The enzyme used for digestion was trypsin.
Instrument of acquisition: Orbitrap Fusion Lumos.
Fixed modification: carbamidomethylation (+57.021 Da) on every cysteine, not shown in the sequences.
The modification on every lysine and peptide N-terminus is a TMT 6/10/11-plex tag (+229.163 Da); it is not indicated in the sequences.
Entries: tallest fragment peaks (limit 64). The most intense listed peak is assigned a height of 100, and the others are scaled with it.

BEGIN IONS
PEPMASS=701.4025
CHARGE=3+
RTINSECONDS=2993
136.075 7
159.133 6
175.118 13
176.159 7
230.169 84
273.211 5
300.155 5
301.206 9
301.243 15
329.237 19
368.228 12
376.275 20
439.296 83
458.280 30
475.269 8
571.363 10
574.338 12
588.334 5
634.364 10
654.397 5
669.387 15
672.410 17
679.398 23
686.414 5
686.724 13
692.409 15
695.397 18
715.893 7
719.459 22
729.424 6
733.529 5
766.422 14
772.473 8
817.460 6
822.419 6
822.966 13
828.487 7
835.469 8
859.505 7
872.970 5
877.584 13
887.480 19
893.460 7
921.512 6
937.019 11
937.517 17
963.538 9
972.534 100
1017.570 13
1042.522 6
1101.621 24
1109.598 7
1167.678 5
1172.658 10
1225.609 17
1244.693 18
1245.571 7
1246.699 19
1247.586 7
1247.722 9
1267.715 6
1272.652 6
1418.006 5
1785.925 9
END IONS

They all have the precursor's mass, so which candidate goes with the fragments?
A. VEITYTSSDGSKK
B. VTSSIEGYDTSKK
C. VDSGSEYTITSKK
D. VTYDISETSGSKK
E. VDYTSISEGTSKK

Candidate A: VEITYTSSDGSKK. b and y ions matched to peaks: 16 for A, 4 for B, 4 for C, 7 for D and 5 for E.

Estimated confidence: 99%
What each peak is: 136.075 imm(Y), 230.169 intact tag, 301.243 a1, 329.237 b1, 376.275 y1, 439.296 y4(2+), 458.280 b2, 571.363 b3, 634.364 y8(2+), 654.397 b4-H2O, 672.410 b4, 695.397 precursor-H2O(3+), 715.893 y9(2+), 733.529 y2, 766.422 y10(2+), 817.460 b5-H2O, 822.966 y11(2+), 835.469 b5, 877.584 y4, 887.480 y12(2+), 1225.609 b9, 1267.715 y8
Probable second peptide in the scan: ASSVVVSGTPIR (2+, m/z 701.42): 175.118 y1, 475.269 b3, 574.338 b4, 729.424 y7, 772.473 b6, 828.487 y8, 859.505 b7, 1017.570 b9, 1101.621 y11